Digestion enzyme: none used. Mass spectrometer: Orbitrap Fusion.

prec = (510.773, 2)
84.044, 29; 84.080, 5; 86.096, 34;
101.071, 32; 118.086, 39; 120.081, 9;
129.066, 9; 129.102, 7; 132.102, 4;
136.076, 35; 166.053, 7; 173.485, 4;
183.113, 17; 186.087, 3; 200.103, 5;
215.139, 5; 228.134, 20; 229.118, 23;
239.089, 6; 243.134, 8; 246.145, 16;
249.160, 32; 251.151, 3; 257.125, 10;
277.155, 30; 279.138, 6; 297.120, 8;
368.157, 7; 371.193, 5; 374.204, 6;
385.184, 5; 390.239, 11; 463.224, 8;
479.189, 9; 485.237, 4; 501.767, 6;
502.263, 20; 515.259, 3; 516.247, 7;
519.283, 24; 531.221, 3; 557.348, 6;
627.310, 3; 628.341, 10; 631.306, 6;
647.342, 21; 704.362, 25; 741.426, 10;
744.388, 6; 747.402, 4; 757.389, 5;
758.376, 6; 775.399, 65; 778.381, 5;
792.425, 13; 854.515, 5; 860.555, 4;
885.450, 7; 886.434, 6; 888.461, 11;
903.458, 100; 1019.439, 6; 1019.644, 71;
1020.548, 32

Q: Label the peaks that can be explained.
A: 903.458 [b8], 775.399 [b7], 118.086 [y1], 136.076 [immonium Y], 86.096 [immonium L/I], 101.071 [immonium Q], 249.160 [a2], 277.155 [b2], 84.044 [immonium E-18], 704.362 [b6], 519.283 [b4], 229.118 [y2-17], 647.342 [b5], 228.134 [y2-18], 502.263 [y5], 246.145 [y2], 390.239 [b3], 257.125 [int(QGA)], 129.066 [int(GA)], 243.134 [int(LE)], 885.450 [b8-18], 744.388 [y7], 501.767 [prec-18^2+], 374.204 [y4], 886.434 [b8-17], 631.306 [y6], 758.376 [b7-17], 385.184 [int(QGAQ)], 215.139 [int(LE-28)], 200.103 [int(AQ)], 757.389 [b7-18], 371.193 [int(LEQ)], 747.402 [a7], 485.237 [y5-17], 186.087 [int(QG)]

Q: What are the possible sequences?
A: YLLEQGAQV
Confidence: 0.99
Could also be: -

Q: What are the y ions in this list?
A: y1, y2, y4, y5, y6 and y7.

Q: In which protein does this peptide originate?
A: Protein fem-1 homolog A (FEM1A, Q9BSK4), residues 168 to 176.